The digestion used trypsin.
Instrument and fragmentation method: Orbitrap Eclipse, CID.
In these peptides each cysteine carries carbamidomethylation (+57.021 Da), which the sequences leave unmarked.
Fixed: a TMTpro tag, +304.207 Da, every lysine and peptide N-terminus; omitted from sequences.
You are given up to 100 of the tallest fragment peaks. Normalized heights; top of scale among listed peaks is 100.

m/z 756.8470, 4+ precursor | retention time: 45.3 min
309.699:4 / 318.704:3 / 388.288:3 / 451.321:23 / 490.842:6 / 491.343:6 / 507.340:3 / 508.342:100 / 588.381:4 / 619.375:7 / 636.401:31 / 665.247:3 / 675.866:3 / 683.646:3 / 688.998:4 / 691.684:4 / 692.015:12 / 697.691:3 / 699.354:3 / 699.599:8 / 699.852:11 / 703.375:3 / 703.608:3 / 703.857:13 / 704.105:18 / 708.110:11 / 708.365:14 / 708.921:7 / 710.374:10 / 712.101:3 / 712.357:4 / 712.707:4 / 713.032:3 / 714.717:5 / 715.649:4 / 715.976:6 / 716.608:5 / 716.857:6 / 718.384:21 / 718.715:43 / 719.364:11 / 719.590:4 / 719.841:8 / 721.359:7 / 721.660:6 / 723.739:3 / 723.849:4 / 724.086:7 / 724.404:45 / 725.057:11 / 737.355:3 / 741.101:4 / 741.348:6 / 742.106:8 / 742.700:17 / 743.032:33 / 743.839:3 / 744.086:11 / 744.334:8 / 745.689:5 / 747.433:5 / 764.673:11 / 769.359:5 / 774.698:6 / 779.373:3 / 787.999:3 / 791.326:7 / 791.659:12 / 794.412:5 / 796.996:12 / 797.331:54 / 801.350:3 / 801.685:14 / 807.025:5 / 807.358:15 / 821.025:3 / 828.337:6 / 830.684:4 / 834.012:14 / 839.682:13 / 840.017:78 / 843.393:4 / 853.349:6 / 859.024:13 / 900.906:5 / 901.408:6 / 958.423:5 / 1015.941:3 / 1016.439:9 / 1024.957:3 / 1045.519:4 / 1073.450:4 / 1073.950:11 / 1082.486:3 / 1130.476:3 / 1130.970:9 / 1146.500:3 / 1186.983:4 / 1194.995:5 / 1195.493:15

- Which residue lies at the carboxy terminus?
  K, lysine.

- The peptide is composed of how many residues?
  It contains 17 residues.

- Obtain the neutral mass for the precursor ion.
  The m/z less the proton mass (1.00728), all multiplied by 4, is 3023.359 Da.

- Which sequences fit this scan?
  KRVS[Phospho]S[Phospho]DDEDDDDNEQGK, probability 99%

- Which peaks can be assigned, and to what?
  318.704 -> y3^2+, 451.321 -> y1, 508.342 -> y2, 619.375 -> y3-17, 636.401 -> y3, 712.357 -> b6-18^2+, 715.976 -> b12^3+, 721.359 -> b6^2+, 747.433 -> y4-18, 794.412 -> b8-98^2+, 796.996 -> b14^3+, 839.682 -> b15^3+, 843.393 -> b8^2+, 900.906 -> b9^2+, 901.408 -> b9^2+ 13C, 958.423 -> b10^2+, 1015.941 -> b11^2+, 1073.450 -> b12^2+, 1130.476 -> b13^2+, 1194.995 -> b14^2+

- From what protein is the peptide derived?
  Translocation protein SEC63, putative (PF3D7_1318800, Q8IEC8), residues 601 to 617.

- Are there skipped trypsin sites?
  Missed cleavage count: 2; located after K1 and R2.

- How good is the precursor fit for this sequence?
  The calculated m/z is 756.8468, so the error is +0.3 ppm.